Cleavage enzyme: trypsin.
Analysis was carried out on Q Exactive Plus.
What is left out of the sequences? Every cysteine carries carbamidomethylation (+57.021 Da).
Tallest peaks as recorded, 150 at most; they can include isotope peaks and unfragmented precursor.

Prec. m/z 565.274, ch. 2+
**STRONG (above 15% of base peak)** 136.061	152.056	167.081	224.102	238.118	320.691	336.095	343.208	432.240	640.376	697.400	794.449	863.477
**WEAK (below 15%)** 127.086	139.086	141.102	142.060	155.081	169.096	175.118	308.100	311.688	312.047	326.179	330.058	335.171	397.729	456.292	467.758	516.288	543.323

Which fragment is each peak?
127.086,internal PG-CO
141.102,a_2
155.081,internal PG
169.096,b_2
175.118,y_1
238.118,b_3-H3PO4
308.100,a_3
311.688,y_6-H2O^2
320.691,y_6^2
326.179,y_3-NH3
335.171,b_4-H3PO4
336.095,b_3
343.208,y_3
397.729,y_8^2
432.240,y_9-H3PO4^2
456.292,y_4
467.758,y_10-H3PO4^2
516.288,parent-H3PO4^2
543.323,y_5
640.376,y_6
697.400,y_7
794.449,y_8
863.477,y_9-H3PO4

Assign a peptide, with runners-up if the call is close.
#1 PAS[Phospho]PGPSLPAR [99%]

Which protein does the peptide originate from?
MICAL-like protein 2 (MICALL2, Q8IY33), residues 647 to 657.